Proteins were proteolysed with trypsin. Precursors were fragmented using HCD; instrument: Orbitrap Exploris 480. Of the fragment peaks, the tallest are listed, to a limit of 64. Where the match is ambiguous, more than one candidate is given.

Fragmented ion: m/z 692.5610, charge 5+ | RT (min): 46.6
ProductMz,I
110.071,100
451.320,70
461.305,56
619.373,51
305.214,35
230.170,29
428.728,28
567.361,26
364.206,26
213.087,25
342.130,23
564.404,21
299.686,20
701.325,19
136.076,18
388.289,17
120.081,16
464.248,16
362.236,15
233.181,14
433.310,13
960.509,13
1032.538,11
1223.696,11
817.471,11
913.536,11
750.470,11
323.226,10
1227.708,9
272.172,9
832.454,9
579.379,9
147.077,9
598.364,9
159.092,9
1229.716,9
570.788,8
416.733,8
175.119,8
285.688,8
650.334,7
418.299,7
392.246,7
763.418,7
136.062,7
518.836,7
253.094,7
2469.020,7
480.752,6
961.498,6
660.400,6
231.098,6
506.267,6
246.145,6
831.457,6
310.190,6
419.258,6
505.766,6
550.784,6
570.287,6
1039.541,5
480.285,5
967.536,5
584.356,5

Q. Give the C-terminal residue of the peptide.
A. The residue is lysine (K).

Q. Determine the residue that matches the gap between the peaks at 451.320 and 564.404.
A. The difference is 113.084, which corresponds to leucine or isoleucine (L/I), residue mass 113.084.

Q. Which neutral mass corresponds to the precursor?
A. The neutral mass is 3457.769 Da, from (m/z − 1.00728) × 5.

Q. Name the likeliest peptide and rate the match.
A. (+304.21)-GVHEEATEEDIHDK(+304.21)FAEYGEIK(+304.21)
Match probability: 99%

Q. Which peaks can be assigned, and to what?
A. 110.071 = imm. H; 120.081 = imm. F; 136.076 = imm. Y; 213.087 = int. TE-H2O; 231.098 = int. TE; 253.094 = int. HD; 299.686 = b3^2; 305.214 = intact tag; 362.236 = b1; 364.206 = b4^2; 428.728 = b5^2; 433.310 = a2; 451.320 = y1; 461.305 = b2; 464.248 = b6^2; 505.766 = b7-H2O^2; 506.267 = b7-H2O^2 13C; 564.404 = y2; 570.287 = b8-H2O^2; 598.364 = b3; 701.325 = b10^2; 750.470 = y4; 913.536 = y5